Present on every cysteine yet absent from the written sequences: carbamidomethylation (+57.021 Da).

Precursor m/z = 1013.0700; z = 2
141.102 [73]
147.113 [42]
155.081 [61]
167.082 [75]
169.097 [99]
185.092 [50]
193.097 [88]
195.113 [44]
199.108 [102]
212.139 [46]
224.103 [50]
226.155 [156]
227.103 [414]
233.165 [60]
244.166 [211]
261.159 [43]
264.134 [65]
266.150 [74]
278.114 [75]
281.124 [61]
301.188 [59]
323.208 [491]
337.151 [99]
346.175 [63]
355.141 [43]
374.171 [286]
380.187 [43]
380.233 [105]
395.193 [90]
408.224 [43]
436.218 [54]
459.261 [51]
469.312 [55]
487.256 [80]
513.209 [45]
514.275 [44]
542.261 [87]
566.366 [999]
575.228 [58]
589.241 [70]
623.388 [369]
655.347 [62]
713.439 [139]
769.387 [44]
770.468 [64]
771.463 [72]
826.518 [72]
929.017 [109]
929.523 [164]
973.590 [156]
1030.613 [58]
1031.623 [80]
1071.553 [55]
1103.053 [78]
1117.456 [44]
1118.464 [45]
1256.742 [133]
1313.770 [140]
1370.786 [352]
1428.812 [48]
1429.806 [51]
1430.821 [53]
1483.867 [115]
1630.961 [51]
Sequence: PAPEFLGGPSVFLFPPKPK [90%]
Modifications: none; Precursor mass error: +5.9 ppm; Source protein: Immunoglobulin heavy constant gamma 4 (IGHG4, P01861); Neutral mass: 2024.125 Da; Order not fixed by the main ion series: P1-A2, P9-V11, P16-K17
Assigned peaks:
141.102  a2
147.113  y1
155.081  int GP
167.082  int PS-H2O
169.097  b2
185.092  int PS
195.113  int PP
199.108  int PE-CO
226.155  y2-H2O
227.103  int PE
233.165  int FL-CO
244.166  y2
261.159  int FL
266.150  b3
323.208  int PPK
374.171  int PEF
395.193  b4
469.312  y4
487.256  int PEFL
542.261  b5
566.366  y5
655.347  b6
713.439  y6
769.387  b8
826.518  y7
929.017  y17++
929.523  y17++ iso1
973.590  y8
1256.742  y11
1313.770  y12
1370.786  y13
1483.867  y14

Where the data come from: The sample derives from Homo sapiens. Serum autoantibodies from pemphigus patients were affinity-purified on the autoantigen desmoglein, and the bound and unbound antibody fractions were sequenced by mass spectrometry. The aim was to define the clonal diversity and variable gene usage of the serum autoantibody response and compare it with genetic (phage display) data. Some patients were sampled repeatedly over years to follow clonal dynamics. Sample details: material: serum antibodies; clinical group: pemphigus; extract: desmoglein affinity-purified (bound) fraction; method: LC-MS/MS, Q Exactive Plus. Which fragmentation method? HCD.